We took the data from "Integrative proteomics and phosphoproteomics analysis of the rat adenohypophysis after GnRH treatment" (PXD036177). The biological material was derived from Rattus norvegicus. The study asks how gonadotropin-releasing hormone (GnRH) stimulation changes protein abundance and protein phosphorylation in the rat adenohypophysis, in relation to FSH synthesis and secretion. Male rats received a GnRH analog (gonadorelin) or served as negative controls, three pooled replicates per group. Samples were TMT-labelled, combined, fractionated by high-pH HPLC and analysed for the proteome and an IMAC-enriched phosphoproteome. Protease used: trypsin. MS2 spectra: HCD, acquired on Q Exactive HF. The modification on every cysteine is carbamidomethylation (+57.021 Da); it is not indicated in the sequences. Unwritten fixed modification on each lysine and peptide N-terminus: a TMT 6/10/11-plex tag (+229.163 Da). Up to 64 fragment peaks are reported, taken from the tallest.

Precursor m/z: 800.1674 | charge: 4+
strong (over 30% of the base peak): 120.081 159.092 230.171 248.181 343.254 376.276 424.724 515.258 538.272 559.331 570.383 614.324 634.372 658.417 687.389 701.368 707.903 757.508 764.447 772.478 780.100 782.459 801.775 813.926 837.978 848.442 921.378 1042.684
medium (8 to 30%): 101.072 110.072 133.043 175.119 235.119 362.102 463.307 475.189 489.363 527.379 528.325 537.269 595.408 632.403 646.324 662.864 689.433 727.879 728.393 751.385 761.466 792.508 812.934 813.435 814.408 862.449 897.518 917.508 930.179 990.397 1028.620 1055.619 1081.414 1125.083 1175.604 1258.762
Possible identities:
#1 EIEPKPDFIFWTGDDTPHVPNER (fairly high, 95%)
Formula: C141[13C]8H219N33[15N]2O43
Calculated monoisotopic mass: 3196.6235 Da
Mass error: +5.3 ppm
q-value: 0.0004
Measured neutral mass: 3196.640 Da
Ions assigned:
mz,ion
110.07,Imm-H
120.08,Imm-F
159.09,Imm-W
175.12,y1
230.17,whole tag
424.72,y7++
515.26,y4
528.33,b5++
614.32,y5
634.37,b7++
707.90,b8++
751.39,y6
764.45,b9++
837.98,b10++
848.44,y7
1125.08,b15++
1175.60,b16++